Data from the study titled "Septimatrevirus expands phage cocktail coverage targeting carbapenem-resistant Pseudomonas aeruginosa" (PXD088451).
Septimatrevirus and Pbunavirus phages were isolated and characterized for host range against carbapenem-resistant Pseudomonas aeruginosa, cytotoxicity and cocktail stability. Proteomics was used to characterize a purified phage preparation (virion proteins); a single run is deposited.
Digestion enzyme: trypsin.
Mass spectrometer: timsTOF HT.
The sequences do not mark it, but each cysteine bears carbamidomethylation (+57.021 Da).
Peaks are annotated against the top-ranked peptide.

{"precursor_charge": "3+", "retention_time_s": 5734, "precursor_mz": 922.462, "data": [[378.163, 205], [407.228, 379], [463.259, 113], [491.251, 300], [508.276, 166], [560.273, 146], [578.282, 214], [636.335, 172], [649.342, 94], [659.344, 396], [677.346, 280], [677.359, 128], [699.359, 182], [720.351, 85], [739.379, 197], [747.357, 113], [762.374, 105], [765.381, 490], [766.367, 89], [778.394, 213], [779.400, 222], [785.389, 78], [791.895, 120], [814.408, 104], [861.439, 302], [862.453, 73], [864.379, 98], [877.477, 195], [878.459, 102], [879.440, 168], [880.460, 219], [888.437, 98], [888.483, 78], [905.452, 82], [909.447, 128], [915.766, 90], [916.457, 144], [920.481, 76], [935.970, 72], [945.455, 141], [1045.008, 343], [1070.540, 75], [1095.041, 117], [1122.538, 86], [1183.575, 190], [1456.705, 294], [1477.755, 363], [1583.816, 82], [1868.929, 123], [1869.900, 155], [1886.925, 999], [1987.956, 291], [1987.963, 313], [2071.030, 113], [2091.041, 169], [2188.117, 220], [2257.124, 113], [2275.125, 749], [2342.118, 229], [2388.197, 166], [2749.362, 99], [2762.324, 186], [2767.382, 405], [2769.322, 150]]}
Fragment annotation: 407.228 (y3), 508.276 (y4), 636.335 (y5), 765.381 (y6), 878.459 (y7), 1183.575 (y9), 1456.705 (y12), 785.389 (y13++), 1886.925 (y16), 1987.963 (y17), 1045.008 (y18++), 2188.117 (y19), 2275.125 (y20), 2388.197 (y21), 378.163 (b3), 491.251 (b4), 578.282 (b5), 677.346 (b6), 778.394 (b7), 879.440 (b8), 747.357 (y6-H2O), 720.351 (y12-NH3++), 1868.929 (y16-H2O), 2071.030 (y18-H2O), 2257.124 (y20-H2O), 560.273 (b5-H2O), 659.344 (b6-H2O), 861.439 (b8-H2O), 1477.755 (b14-H2O), 1869.900 (b17-H2O), 2342.118 (b21-NH3), 916.457 (precursor-H2O+++)
Possible identities:
1. VDYLSVTTPYGISVSDW(kyn)IEQTYPK [0.85]
Intensity explained: 66%
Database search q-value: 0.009